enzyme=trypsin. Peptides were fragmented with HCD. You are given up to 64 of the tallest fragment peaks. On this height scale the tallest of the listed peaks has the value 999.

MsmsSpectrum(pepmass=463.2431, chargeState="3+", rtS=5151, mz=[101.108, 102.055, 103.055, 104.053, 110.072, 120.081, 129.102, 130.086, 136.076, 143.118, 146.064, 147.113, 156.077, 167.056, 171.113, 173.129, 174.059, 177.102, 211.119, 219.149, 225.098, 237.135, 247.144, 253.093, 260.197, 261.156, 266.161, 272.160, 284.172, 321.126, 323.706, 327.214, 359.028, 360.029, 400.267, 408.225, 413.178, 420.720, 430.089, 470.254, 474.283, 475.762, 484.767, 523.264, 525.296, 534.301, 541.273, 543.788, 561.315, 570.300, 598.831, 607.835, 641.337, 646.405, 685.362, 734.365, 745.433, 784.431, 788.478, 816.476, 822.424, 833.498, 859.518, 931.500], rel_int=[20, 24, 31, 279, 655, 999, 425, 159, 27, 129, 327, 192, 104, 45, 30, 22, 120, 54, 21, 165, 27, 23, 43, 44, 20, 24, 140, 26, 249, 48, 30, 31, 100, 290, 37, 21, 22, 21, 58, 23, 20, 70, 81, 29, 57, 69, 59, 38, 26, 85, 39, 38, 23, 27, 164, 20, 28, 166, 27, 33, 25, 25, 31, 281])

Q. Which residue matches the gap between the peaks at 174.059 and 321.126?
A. Delta = 147.067; match: phenylalanine (F) (residue mass 147.068).

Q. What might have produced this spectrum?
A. (+42.01)-MFVARSIAADHK
Estimated confidence: almost certain, 99%

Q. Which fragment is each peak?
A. 101.108 is imm K; 104.053 is imm M; 110.072 is imm H; 120.081 is imm F; 129.102 is y1-H2O; 130.086 is y1-NH3; 143.118 is int. VA-CO; 146.064 is a1; 147.113 is y1; 171.113 is int. VA; 174.059 is b1; 219.149 is int. FV-CO; 225.098 is int. DH-CO; 247.144 is int. FV; 253.093 is int. DH; 266.161 is y2-H2O; 272.160 is int. SIA; 284.172 is y2; 321.126 is b2; 327.214 is int. VAR; 474.283 is int. FVAR; 475.762 is y9-H2O^2; 484.767 is y9^2; 523.264 is y5-H2O; 525.296 is y10-H2O^2; 534.301 is y10^2; 541.273 is y5; 598.831 is y11-H2O^2; 607.835 is y11^2; 734.365 is b6

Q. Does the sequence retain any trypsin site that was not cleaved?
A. 1 missed: after R5.